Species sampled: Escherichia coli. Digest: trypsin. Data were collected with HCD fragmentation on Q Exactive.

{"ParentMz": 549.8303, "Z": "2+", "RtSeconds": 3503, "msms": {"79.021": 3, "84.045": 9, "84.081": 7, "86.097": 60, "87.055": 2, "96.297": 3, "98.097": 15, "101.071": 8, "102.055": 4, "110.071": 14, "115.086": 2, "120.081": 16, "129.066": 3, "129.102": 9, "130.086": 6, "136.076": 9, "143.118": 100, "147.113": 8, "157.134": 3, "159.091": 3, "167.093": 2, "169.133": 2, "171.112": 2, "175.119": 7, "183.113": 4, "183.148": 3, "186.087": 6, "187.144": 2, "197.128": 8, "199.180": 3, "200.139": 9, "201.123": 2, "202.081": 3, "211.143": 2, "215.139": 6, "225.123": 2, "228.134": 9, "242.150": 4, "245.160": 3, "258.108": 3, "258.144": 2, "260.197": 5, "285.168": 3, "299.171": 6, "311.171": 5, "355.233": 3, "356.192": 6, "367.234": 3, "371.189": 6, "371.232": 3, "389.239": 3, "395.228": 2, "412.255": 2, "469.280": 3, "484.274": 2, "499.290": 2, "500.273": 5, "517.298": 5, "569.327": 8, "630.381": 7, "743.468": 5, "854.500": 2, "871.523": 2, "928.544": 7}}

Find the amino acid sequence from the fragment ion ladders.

The neutral mass is 1097.646 Da for the 2+ precursor at m/z 549.8303.

Start at 19.018 (water plus a proton) and follow the y series from the C-terminus:
y1 147.113: +128.095 = K
y2 260.197: +113.084 = L/I
y3 389.239: +129.042 = E
y4 517.298: +128.059 = Q
y5 630.381: +113.083 = L/I
y6 743.468: +113.087 = L/I
y7 871.523: +128.055 = Q
y8 928.544: +57.021 = G
Whole peptide (MH+) minus the last y ion: 170.11 = L/I with the terminal +57.02

Beginning at a proton (1.007), read the b ions from the N-terminus:
b1 171.112: +170.105 = L/I with the terminal +57.02
b2 228.134: +57.022 = G
b3 356.192: +128.058 = Q
b4 469.280: +113.088 = L/I

This spectrum was matched to (+57.02)-IGQLLQELK, which has a computed mass of 1097.644 Da. The masses do not tell L from I, so that choice is not read from the ladders.

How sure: 90%
Fragment ions: 147.11 y1; 260.20 y2; 389.24 y3; 517.30 y4; 630.38 y5; 743.47 y6; 871.52 y7; 928.54 y8; 171.11 b1; 228.13 b2; 356.19 b3; 469.28 b4; 129.10 y1-H2O; 130.09 y1-NH3; 371.23 y3-H2O; 499.29 y4-H2O; 500.27 y4-NH3; 854.50 y7-NH3; 143.12 a1; 200.14 a2; 186.09 internal GQ; 242.15 internal QL; 258.11 internal QE; 299.17 internal GQL; 355.23 internal QLL; 412.26 internal GQLL; 484.27 internal LLQE; 84.05 Imm-E-H2O; 84.08 Imm-K-NH3; 86.10 Imm-L/I; 101.07 Imm-Q; 102.06 Imm-E